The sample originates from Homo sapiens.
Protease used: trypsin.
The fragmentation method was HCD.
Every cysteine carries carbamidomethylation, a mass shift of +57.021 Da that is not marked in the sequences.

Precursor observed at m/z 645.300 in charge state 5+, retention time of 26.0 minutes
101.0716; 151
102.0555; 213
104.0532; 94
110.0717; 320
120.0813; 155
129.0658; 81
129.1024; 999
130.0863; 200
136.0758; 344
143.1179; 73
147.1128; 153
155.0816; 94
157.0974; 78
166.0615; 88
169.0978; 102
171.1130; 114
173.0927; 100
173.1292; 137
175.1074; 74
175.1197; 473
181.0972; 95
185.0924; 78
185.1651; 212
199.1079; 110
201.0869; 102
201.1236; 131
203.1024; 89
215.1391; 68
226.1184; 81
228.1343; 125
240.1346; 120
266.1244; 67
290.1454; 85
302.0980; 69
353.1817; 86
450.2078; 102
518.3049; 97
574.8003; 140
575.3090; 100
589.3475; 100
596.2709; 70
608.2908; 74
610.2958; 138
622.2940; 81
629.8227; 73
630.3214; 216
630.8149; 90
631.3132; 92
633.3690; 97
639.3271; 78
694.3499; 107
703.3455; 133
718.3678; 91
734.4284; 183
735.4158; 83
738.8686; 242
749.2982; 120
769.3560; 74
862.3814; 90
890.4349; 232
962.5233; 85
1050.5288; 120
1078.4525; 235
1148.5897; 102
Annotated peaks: 101.0716 = imm. Q, 102.0555 = imm. E, 175.1074 = a2+, 175.1197 = y1+, 185.0924 = b2-H2O+, 203.1024 = b2+, 290.1454 = y2+, 302.0980 = int. DEG, 574.8003 = y10++, 629.8227 = y11-H2O++, 630.3214 = y11-NH3++, 633.3690 = y5+, 694.3499 = y12-H2O++, 703.3455 = y12++, 738.8686 = y13++, 962.5233 = y8+, 1148.5897 = y10+
Sequence: TTDEGAKN[Deamidated]NEESPTATVAEQGEDITSKKDR (prob. 0.45) or TTDEGAKNN[Deamidated]EESPTATVAEQGEDITSKKDR (prob. 0.35) or TTDEGAKNNEESPTATVAEQGEDITSKKDR picked at isotope +1 (prob. 0.05)
From protein: Peptidyl-prolyl cis-trans isomerase FKBP5 (FKBP5, Q13451) | Protein positions: 2-31 | Species: Homo sapiens